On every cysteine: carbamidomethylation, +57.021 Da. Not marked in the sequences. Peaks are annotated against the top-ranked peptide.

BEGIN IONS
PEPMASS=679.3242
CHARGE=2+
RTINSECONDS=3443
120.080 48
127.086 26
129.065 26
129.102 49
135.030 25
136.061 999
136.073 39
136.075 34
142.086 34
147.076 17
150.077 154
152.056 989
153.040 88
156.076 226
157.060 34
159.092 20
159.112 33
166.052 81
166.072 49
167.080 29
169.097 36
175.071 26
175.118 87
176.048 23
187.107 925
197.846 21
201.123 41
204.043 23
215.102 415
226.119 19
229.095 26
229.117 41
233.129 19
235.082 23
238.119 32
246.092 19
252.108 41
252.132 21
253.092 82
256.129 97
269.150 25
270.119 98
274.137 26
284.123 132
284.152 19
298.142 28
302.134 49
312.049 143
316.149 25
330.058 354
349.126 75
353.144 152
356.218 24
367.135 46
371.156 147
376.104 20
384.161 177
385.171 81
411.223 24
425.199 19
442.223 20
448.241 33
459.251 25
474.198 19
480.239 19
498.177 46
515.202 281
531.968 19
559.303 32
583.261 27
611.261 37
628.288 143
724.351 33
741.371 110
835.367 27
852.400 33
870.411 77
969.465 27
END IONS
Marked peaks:
* 156.076 = y_1 +H
* 270.119 = y_2 +N
* 384.161 = y_3 +N
* 515.202 = y_4 +M
* 628.288 = y_5 +L
* 741.371 = y_6 +L
* 870.411 = y_7 +E
* 215.102 = b_2 +DV
* 302.134 = b_3 +S
* 252.108 = y_2-H2O
* 253.092 = y_2-NH3
* 367.135 = y_3-NH3
* 498.177 = y_4-NH3
* 611.261 = y_5-NH3
* 852.400 = y_7-H2O
* 284.123 = b_3-H2O
* 371.156 = b_4-H2O
* 187.107 = a_2
* 274.137 = a_3
* 147.076 = internal SS-CO
* 157.060 = internal SS-H2O
* 175.071 = internal SS
* 201.123 = internal VE-CO
* 229.095 = internal NN
* 229.117 = internal VE
* 246.092 = internal MN
* 298.142 = internal SVE-H2O
* 316.149 = internal SVE
* 356.218 = internal ELL
What it could be: {"DVSSVELLMNNH": "99%"}
Modified residues: none | Calculated mass: 1356.6344 Da | Error: -0.4 ppm | Matched intensity: 44% | Bond coverage: 9 of 11 | From protein: Spectrin beta chain, non-erythrocytic 1 (Sptbn1, Q62261) | Position in protein: 1942-1953 | Termini: one end was not made by the enzyme | Stretches of unproven order: D1-V2, S4-V5

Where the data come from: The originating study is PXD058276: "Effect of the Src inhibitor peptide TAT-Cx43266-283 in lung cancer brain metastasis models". Derived from Mus musculus. Sample details: extract: phosphopeptides (titanium dioxide enrichment). Peptides were produced with trypsin as the protease. Data acquired on Q Exactive.